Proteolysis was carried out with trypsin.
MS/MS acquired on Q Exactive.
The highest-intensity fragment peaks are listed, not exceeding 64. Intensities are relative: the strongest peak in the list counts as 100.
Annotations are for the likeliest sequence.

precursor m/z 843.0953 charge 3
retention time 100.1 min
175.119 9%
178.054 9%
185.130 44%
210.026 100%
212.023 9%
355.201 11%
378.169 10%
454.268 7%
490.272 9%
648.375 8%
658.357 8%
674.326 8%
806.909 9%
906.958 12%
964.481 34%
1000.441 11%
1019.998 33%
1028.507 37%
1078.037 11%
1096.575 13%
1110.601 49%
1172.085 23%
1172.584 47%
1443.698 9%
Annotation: y9 1000.441 | y16^2 806.909 | y18^2 +SL 906.958 | y19^2 +D 964.481 | y20^2 +Q 1028.507 | y21^2 +V 1078.037 | y23^2 +ST 1172.085 | b2 +AL 185.130 | y20-NH3^2 1019.998 | b4-H2O 355.201 | b5-H2O 454.268 | y23^2 13C 1172.584
Leading candidate: ALSTVQDSLGLGASKVDTAYTGMNK (prob. 90%)
Mods: none | Elemental formula: C107H179N29O39S | Backbone bonds with an ion: 7 of 24 | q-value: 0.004 | Order not fixed by the main ion series: A1-L2, S3-T4, S8-L9, G10-V16, D17-K25